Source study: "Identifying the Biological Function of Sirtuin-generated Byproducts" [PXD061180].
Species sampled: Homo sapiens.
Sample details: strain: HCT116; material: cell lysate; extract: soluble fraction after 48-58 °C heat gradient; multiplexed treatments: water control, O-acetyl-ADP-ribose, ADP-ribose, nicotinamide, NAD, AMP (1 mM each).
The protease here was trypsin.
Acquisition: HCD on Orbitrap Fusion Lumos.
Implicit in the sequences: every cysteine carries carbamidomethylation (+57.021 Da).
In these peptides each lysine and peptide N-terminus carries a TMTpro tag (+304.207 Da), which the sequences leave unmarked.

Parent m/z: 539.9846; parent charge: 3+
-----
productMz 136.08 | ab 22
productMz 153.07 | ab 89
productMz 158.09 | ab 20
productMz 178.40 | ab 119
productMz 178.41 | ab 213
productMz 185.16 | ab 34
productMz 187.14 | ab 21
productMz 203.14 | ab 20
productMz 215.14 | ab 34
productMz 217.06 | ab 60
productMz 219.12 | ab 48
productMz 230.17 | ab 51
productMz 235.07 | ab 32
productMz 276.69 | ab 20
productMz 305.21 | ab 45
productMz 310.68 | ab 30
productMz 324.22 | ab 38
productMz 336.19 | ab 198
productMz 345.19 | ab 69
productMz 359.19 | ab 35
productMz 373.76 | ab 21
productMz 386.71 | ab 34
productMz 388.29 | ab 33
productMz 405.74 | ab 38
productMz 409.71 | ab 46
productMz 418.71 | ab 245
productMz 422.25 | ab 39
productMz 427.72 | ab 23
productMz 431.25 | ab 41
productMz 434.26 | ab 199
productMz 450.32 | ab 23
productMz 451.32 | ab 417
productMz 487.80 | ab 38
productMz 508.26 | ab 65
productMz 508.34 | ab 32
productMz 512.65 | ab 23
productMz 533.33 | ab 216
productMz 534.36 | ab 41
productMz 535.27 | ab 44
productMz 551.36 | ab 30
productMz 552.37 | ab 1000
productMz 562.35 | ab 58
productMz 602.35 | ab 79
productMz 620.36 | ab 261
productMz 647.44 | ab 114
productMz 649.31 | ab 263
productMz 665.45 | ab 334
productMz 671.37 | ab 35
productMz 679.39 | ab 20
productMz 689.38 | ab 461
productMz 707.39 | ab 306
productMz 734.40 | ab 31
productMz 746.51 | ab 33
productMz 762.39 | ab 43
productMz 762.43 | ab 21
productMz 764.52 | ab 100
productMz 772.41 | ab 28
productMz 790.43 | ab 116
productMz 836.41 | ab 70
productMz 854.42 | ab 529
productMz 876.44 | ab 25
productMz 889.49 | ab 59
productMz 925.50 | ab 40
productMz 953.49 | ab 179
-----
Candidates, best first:
- EVSSM[Oxidation]VLTK [0.99]
Elemental formula: C58[13C]14H126N12[15N]4O22S | Bond coverage: 8 of 8 | From protein: Heat shock cognate 71 kDa protein (HSPA8, P11142) | Residues: 118-126 | Taxon: Homo sapiens | Peptide ends: one end was not made by the enzyme
Peak assignments:
-----
productMz 136.08 | ab 22 | annotation unknown
productMz 153.07 | ab 89 | annotation unknown
productMz 158.09 | ab 20 | annotation unknown
productMz 178.40 | ab 119 | annotation unknown
productMz 178.41 | ab 213 | annotation unknown
productMz 185.16 | ab 34 | annotation unknown
productMz 187.14 | ab 21 | annotation LT-CO internal
productMz 203.14 | ab 20 | annotation unknown
productMz 215.14 | ab 34 | annotation LT internal
productMz 217.06 | ab 60 | annotation SM[Oxidation]-H2O internal
productMz 219.12 | ab 48 | annotation unknown
productMz 230.17 | ab 51 | annotation unknown
productMz 235.07 | ab 32 | annotation SM[Oxidation] internal
productMz 276.69 | ab 20 | annotation y2++
productMz 305.21 | ab 45 | annotation intact tag
productMz 310.68 | ab 30 | annotation unknown
productMz 324.22 | ab 38 | annotation y3-H2O++
productMz 336.19 | ab 198 | annotation unknown
productMz 345.19 | ab 69 | annotation unknown
productMz 359.19 | ab 35 | annotation unknown
productMz 373.76 | ab 21 | annotation y4-H2O++
productMz 386.71 | ab 34 | annotation unknown
productMz 388.29 | ab 33 | annotation unknown
productMz 405.74 | ab 38 | annotation unknown
productMz 409.71 | ab 46 | annotation unknown
productMz 418.71 | ab 245 | annotation unknown
productMz 422.25 | ab 39 | annotation unknown
productMz 427.72 | ab 23 | annotation unknown
productMz 431.25 | ab 41 | annotation unknown
productMz 434.26 | ab 199 | annotation b1
productMz 450.32 | ab 23 | annotation unknown
productMz 451.32 | ab 417 | annotation y1
productMz 487.80 | ab 38 | annotation unknown
productMz 508.26 | ab 65 | annotation unknown
productMz 508.34 | ab 32 | annotation unknown
productMz 512.65 | ab 23 | annotation unknown
productMz 533.33 | ab 216 | annotation b2
productMz 534.36 | ab 41 | annotation y2-H2O
productMz 535.27 | ab 44 | annotation unknown
productMz 551.36 | ab 30 | annotation unknown
productMz 552.37 | ab 1000 | annotation y2
productMz 562.35 | ab 58 | annotation unknown
productMz 602.35 | ab 79 | annotation b3-H2O
productMz 620.36 | ab 261 | annotation b3
productMz 647.44 | ab 114 | annotation y3-H2O
productMz 649.31 | ab 263 | annotation unknown
productMz 665.45 | ab 334 | annotation y3
productMz 671.37 | ab 35 | annotation unknown
productMz 679.39 | ab 20 | annotation a4
productMz 689.38 | ab 461 | annotation b4-H2O
productMz 707.39 | ab 306 | annotation b4
productMz 734.40 | ab 31 | annotation unknown
productMz 746.51 | ab 33 | annotation y4-H2O
productMz 762.39 | ab 43 | annotation unknown
productMz 762.43 | ab 21 | annotation unknown
productMz 764.52 | ab 100 | annotation y4
productMz 772.41 | ab 28 | annotation unknown
productMz 790.43 | ab 116 | annotation b5-CH4SO
productMz 836.41 | ab 70 | annotation b5-H2O
productMz 854.42 | ab 529 | annotation b5
productMz 876.44 | ab 25 | annotation unknown
productMz 889.49 | ab 59 | annotation b6-CH4SO
productMz 925.50 | ab 40 | annotation a6
productMz 953.49 | ab 179 | annotation b6
-----